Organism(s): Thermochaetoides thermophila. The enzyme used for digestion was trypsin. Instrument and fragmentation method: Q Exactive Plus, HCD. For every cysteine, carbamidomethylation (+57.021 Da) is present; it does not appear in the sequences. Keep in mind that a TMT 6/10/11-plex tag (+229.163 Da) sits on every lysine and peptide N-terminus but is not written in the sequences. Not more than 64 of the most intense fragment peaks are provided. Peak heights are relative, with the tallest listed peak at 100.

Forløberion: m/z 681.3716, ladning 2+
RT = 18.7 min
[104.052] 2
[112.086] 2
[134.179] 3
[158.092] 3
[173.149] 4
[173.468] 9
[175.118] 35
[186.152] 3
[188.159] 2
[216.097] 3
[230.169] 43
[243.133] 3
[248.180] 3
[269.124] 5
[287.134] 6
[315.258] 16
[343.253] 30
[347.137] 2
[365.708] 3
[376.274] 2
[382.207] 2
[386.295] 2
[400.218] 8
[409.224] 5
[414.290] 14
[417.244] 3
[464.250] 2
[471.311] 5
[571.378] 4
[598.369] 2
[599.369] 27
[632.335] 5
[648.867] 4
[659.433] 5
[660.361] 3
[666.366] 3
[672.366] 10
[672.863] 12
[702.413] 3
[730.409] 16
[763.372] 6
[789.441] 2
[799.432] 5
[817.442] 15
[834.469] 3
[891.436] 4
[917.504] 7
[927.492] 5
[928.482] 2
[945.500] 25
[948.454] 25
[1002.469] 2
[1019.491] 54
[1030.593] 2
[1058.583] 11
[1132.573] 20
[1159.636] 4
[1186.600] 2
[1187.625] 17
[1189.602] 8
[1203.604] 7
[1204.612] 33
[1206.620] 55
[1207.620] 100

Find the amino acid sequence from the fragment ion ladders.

The neutral mass is 1360.729 Da for the 2+ precursor at m/z 681.3716.

y series | from C-terminus | start H2O + H+ (19.018):
y1 175.118: +156.100 = R
y3 417.244: +242.126 = a gap consistent with E + L/I
y5 632.335: +215.091 = a gap consistent with N + T, or Q + S
y6 763.372: +131.037 = M
y7 891.436: +128.064 = Q
y8 948.454: +57.018 = G
y9 1019.491: +71.037 = A
Last y ion to whole peptide (MH+): 342.24 = L/I with the terminal +229.16

Beginning at a proton (1.007), read the b ions from the N-terminus:
b1 343.253: +342.246 = L/I with the terminal +229.16
b2 414.290: +71.037 = A
b3 471.311: +57.021 = G
b4 599.369: +128.058 = Q
b5 730.409: +131.040 = M
b6 817.442: +87.033 = S
b7 945.500: +128.058 = Q
b8 1058.583: +113.083 = L/I
b9 1187.625: +129.042 = E
From the last b ion to the whole peptide (MH+, less water): 156.10 = R

The match is the peptide LAGQMSQLER. Its calculated mass is 1360.734 Da. The steps do not tell L from I, so the letters chosen there are not shown by the ladders.

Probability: 0.99
Ions assigned:
104.05,Imm-M
112.09,Imm-R-NH3
158.09,y1-NH3
175.12,y1
216.10,int(SQ)
230.17,tag ion
243.13,int(LE)
287.13,y2-NH3
315.26,a1
343.25,b1
347.14,int(QMS)
386.30,a2
400.22,y3-NH3
414.29,b2
417.24,y3
471.31,b3
571.38,a4
599.37,b4
632.34,y5
672.37,prec-H2O++
672.86,prec-NH3++
702.41,a5
730.41,b5
763.37,y6
799.43,b6-H2O
817.44,b6
891.44,y7
917.50,a7
927.49,b7-H2O
928.48,b7-NH3
945.50,b7
948.45,y8
1002.47,y9-NH3
1019.49,y9
1030.59,a8
1058.58,b8
1159.64,a9
1187.63,b9